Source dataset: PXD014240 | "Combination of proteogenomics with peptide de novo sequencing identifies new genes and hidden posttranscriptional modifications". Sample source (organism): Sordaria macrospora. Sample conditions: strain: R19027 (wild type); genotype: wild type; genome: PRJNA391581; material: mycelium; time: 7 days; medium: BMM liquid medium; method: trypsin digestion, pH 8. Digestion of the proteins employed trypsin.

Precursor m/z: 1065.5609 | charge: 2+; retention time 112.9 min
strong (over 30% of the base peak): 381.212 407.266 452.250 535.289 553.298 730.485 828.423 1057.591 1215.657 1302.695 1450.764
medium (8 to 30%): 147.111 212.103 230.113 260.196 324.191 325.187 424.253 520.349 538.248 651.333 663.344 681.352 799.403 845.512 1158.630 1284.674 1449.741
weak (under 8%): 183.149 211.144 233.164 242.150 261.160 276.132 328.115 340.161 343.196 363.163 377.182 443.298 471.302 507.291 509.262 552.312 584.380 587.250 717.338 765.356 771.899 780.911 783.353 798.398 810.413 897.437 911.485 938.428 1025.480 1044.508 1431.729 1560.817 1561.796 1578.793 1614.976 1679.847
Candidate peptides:
1. (pyro)-QVLGATQFSGTPDDPIIFLK (firm, 99%)
Molecular formula: C99H152N22O30; Calculated mass: 2129.1045 Da; Mass error: +1.3 ppm; Backbone bonds with an ion: 15 of 19; Protein's organism: Sordaria macrospora; Precursor neutral mass: 2129.107 Da; Order not shown by the fragments: Q1-L3, P12-D13, P15-I16
Assigned peaks: 1057.591 is y9 | 730.485 is y6 | 381.212 is b4 | 452.250 is b5 | 535.289 is b6-H2O | 1302.695 is y12 | 407.266 is y3 | 828.423 is b8 | 553.298 is b6 | 1215.657 is y11 | 324.191 is b3 | 663.344 is b7-H2O | 230.113 is int(TQ) | 520.349 is y4 | 1158.630 is y10 | 845.512 is y7 | 212.103 is int(TQ-H2O) | 651.333 is int(PDDPII) | 260.196 is y2 | 538.248 is int(PDDPI) | 1284.674 is y12-H2O | 147.111 is y1 | 424.253 is a5 | 681.352 is b7 | 810.413 is b8-H2O | 328.115 is int(PDD) | 584.380 is int(PIIFL) | 343.196 is int(LGAT) | 211.144 is int(PI) | 377.182 is int(TQF) | 233.164 is int(IF-CO) | 276.132 is int(QF) | 261.160 is int(IF) | 183.149 is int(PI-CO) | 897.437 is b9-H2O | 363.163 is int(QFS) | 242.150 is int(LGA)